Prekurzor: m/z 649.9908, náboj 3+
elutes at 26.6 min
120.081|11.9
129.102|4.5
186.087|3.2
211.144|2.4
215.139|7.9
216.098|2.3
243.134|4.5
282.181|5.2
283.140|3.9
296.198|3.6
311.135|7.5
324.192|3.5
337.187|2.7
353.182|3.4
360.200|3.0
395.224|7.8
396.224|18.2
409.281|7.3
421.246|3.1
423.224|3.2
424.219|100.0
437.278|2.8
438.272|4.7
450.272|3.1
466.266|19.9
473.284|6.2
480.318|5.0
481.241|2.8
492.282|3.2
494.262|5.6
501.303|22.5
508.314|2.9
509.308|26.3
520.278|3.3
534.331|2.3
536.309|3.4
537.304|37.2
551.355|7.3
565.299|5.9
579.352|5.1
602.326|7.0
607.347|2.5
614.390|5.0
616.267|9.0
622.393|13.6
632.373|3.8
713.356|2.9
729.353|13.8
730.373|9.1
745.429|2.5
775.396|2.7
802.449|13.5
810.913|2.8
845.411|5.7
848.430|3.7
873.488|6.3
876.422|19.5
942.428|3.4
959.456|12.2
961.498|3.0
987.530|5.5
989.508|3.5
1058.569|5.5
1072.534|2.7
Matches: {"SRDQELFINDQELNAR": "99%"}
Cleavages seen: 8 of 15; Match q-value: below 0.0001; From protein: Tetratricopeptide repeat protein (Amuc_0965, B2UQR2); Observed mass: 1946.951 Da
Ion assignments:
120.08 → imm(F)
360.20 → y3
473.28 → y4
602.33 → y5
616.27 → b5
713.36 → y6-NH3
729.35 → b6
845.41 → y7
848.43 → a7
876.42 → b7
942.43 → y8-NH3
959.46 → y8
989.51 → b8
1072.53 → y9
Likely also present: ELANAGMIPGVTK, charge 2, m/z 650.85; its peaks: b2 243.13, y5 501.30, y6 614.39, y7 745.43, y8 802.45, y9 873.49, y10 987.53, y11 1058.57

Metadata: The sample analysed here came from Akkermansia muciniphila ATCC BAA-835. The study examines how the gut bacterium Akkermansia muciniphila MucT adapts at the proteome level to dietary proanthocyanidins, with attention to iron acquisition and xenosiderophore uptake. Cultures were grown in basal medium with cranberry PACs, grape skin PACs, urolithin A or a vehicle control, in triplicate, and harvested after 12 and 21 hours. Sample details: strain: MucT (ATCC BAA-835); material: cells; medium: basal medium; treatment: vehicle control; time: 12 h. Enzymatic digestion was performed using trypsin. Acquired on Orbitrap Exploris 480 with HCD.